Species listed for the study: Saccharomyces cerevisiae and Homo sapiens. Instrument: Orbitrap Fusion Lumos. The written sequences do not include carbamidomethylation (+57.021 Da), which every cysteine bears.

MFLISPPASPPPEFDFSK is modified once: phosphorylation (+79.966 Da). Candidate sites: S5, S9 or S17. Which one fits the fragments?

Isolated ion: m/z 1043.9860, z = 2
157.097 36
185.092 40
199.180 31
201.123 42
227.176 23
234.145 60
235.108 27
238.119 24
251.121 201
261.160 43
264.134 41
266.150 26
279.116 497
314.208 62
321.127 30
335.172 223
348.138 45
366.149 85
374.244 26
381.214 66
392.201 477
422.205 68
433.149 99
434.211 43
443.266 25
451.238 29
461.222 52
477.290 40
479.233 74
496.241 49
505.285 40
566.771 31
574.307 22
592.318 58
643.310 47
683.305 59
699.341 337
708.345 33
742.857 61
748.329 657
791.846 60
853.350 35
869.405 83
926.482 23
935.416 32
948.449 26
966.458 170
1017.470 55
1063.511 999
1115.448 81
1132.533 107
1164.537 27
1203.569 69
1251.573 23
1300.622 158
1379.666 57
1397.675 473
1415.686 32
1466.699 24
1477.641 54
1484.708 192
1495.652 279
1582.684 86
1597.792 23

S9 fits b5 at 592.318, y13^2 at 748.329 and y13 at 1495.652; the alternative, S5, fails to. Localization to S9 is in line with y7 at 869.405, y8 at 966.458 and y9 at 1063.511; localization to S17 is not. The location is S9: MFLISPPAS[+79.9663]PPPEFDFSK.

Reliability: 0.99
Assigned peaks: y2 234.145, y3 381.214, y4 496.241, y5 643.310, y7 869.405, y8 966.458, y9 1063.511, y13 1495.652, y13^2 748.329, y14 1582.684, y14^2 791.846, b2 279.116, b3 392.201, b4 505.285, b5 592.318, y8-18 948.449, y10-98 1132.533, y10-98^2 566.771, y11-98 1203.569, y12-98 1300.622, y13-98 1397.675, y13-18 1477.641, y13-98^2 699.341, y14-98 1484.708, y14-98^2 742.857, y15-98 1597.792, b5-18 574.307, b9-98 926.482, a2 251.121, a4 477.290, int. SP-28 157.097, int. SP 185.092, int. LI-28 199.180, int. IS 201.123, int. LI 227.176, int. FS 235.108, int. FL 261.160, int. PPA 266.150, int. LIS 314.208, int. FLI 374.244, int. PPAS[+79.9663] 433.149, int. PPPEFD 683.305